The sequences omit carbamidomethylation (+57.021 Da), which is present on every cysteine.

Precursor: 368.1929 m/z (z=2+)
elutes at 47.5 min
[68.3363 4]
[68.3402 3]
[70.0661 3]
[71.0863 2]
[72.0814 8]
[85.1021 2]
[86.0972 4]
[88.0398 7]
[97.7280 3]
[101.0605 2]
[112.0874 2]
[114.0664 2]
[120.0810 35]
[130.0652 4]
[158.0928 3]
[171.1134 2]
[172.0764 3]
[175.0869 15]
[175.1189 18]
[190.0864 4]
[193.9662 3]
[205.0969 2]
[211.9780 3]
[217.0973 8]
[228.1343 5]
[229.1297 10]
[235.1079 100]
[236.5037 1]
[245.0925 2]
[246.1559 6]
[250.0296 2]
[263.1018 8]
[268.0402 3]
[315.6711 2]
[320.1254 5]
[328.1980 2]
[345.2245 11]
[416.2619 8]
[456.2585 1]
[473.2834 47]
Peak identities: V immonium at 72.0814 | a1 at 88.0398 | R-NH3 immonium at 112.0874 | F immonium at 120.0810 | y1-NH3 at 158.0928 | AV internal at 171.1134 | y1 at 175.1189 | FG internal at 205.0969 | GAV internal at 228.1343 | y2-NH3 at 229.1297 | a2 at 235.1079 | b2-H2O at 245.0925 | y2 at 246.1559 | b2 at 263.1018 | b3 at 320.1254 | y3-NH3 at 328.1980 | y3 at 345.2245 | y4 at 416.2619 | y5-NH3 at 456.2585 | y5 at 473.2834
First choice: DFGAVAR
Conf.: near certain, 98%
Mods: none
Elemental formula: C32H50N10O10
Calculated mass: 734.3711 Da
Precursor error: +0.1 ppm
Backbone bonds with an ion: 5 of 6
Order taken from the database: D1-F2

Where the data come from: Taxon: Chlamydomonas reinhardtii. Digestion: trypsin. Instrument used: Q Exactive.